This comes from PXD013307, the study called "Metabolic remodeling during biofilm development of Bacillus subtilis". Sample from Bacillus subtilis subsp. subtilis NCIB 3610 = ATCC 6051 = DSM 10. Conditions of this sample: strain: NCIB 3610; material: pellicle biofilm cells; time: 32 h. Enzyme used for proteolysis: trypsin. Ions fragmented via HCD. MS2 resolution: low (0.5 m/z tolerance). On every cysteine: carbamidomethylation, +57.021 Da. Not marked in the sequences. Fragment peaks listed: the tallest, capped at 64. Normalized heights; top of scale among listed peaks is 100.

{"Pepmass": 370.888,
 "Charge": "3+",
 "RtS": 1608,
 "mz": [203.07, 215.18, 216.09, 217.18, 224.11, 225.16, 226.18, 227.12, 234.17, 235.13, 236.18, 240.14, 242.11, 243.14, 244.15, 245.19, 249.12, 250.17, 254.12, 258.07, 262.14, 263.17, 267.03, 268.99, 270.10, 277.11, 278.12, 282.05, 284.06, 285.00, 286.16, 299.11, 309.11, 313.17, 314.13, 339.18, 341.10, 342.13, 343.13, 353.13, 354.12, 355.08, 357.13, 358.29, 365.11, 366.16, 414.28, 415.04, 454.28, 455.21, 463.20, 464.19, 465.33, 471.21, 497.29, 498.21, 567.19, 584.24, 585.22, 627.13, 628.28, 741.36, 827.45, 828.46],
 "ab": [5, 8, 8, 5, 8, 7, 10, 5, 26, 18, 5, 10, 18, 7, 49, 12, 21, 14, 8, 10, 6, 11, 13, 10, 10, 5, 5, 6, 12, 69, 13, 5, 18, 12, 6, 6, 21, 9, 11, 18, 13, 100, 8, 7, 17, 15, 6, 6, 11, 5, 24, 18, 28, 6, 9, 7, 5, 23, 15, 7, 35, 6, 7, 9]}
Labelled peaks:
226.18 → y2-H2O
244.15 → y2
284.06 → b3
309.11 → y9^3
343.13 → y3
353.13 → b4-H2O
365.11 → precursor-H2O^3
414.28 → y8^2
463.20 → y9^2
471.21 → y4
584.24 → y5
827.45 → y8
Matches:
- GEPSGVIKVPK (0.99)
Modifications: none | Calculated monoisotopic mass: 1109.6445 Da | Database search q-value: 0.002 | From protein: Quinolinate synthase (nadA, Q9KWZ1) | Location: 341-351